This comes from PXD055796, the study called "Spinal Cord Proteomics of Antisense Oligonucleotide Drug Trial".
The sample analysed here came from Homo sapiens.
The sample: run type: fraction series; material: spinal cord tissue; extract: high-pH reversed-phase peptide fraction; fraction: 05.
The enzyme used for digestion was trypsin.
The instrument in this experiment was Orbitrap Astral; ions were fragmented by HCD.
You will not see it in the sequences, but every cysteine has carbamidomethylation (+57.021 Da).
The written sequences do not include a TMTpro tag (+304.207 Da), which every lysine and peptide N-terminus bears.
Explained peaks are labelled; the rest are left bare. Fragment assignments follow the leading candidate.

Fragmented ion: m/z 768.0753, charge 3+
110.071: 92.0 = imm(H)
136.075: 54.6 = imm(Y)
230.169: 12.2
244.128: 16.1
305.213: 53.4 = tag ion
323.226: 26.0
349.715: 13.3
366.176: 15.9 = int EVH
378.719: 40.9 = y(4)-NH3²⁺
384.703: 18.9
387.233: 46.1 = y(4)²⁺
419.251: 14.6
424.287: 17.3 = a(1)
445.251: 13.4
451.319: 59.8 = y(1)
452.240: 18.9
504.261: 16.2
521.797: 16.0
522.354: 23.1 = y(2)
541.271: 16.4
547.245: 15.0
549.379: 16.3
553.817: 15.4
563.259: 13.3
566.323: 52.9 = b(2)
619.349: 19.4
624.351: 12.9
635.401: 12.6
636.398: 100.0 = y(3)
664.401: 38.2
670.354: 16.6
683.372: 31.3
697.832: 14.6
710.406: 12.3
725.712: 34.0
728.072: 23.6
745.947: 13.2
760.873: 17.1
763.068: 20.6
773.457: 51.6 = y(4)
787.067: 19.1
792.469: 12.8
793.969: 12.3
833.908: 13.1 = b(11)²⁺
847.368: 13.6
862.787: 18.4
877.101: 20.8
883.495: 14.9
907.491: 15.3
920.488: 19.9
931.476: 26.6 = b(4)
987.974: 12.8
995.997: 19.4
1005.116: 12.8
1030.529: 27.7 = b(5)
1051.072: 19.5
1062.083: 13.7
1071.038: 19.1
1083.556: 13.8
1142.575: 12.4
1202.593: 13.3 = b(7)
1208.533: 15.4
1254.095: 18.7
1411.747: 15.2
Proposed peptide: FNW[Oxidation]YVDGVEVHNAK
Assignment confidence: leaning
Precursor neutral mass: 2301.204 Da